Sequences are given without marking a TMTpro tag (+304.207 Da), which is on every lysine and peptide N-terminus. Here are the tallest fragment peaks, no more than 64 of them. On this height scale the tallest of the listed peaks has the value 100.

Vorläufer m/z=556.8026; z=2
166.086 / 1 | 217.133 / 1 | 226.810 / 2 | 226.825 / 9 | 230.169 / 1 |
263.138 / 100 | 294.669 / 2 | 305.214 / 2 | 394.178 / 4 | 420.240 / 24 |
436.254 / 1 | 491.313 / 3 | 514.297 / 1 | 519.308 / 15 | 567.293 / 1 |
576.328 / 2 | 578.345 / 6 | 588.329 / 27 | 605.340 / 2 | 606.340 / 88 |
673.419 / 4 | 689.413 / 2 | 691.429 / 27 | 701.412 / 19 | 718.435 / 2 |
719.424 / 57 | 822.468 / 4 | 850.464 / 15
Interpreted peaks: y(1) at 166.086; y(2) at 263.138; y(3) at 394.178; b(1) at 420.240; b(2) at 519.308; b(3) at 606.340; b(4) at 719.424; b(5) at 850.464; b(3)-18 at 588.329; b(4)-18 at 701.412; a(2) at 491.313; a(3) at 578.345; a(4) at 691.429; a(5) at 822.468; whole tag at 305.214
Match: DVSIMPF
Posterior probability: 99%
Modified residues: only the fixed ones
Calculated monoisotopic mass: 1111.5908 Da
Mass error: -0.2 ppm
Explained intensity: 93%
Backbone bonds with an ion: 6 of 6
Cleavage: one end was not made by the enzyme

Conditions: The protease here was trypsin. The measurements were made on Orbitrap Fusion Lumos.